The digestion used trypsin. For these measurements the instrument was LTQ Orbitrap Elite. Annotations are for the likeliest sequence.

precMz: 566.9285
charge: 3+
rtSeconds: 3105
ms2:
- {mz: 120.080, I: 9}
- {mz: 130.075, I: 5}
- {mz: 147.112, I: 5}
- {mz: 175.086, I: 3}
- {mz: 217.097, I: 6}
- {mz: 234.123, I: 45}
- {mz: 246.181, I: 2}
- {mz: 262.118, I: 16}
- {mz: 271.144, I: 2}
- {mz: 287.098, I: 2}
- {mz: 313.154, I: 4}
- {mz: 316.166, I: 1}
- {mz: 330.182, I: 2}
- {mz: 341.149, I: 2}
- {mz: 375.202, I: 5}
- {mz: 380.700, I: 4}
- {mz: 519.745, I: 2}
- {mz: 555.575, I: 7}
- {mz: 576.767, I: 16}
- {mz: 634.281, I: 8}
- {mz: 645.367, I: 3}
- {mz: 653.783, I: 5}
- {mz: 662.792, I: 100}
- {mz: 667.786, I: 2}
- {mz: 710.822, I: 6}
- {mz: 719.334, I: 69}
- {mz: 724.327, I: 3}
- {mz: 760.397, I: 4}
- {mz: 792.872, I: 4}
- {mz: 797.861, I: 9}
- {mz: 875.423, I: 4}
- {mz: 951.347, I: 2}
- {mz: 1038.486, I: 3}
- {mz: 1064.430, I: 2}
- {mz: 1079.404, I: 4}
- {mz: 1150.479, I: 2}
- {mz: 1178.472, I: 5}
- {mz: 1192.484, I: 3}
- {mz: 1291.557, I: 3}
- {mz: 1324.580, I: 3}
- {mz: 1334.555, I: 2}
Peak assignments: 147.112 y1 +K | 246.181 y2 +V | 645.367 y5 +RDQ | 760.397 y6 +D | 380.700 y6 2+ | 875.423 y7 +D | 1038.486 y8 +Y | 519.745 y8 2+ | 576.767 y9 2+ +N | 634.281 y10 2+ +D | 1324.580 y11 +G | 662.792 y11 2+ | 719.334 y12 2+ +I | 792.872 y13 2+ +F | 262.118 b2 +NF | 375.202 b3 +I | 653.783 y11-H2O 2+ | 710.822 y12-NH3 2+ | 234.123 a2 | 287.098 int GDN | 120.080 imm F
Candidates: {"NFIGDNYDDRDQVK": "near certain"}
Mods: none; Formula: C72H107N21O27; Theoretical neutral mass: 1697.7645 Da; Precursor mass error: -0.5 ppm; Backbone bonds with an ion: 11 of 13; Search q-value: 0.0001; Observed mass: 1697.764 Da; Peptide ends: one end was not made by the enzyme; Residues whose order the peaks leave open: R10-Q12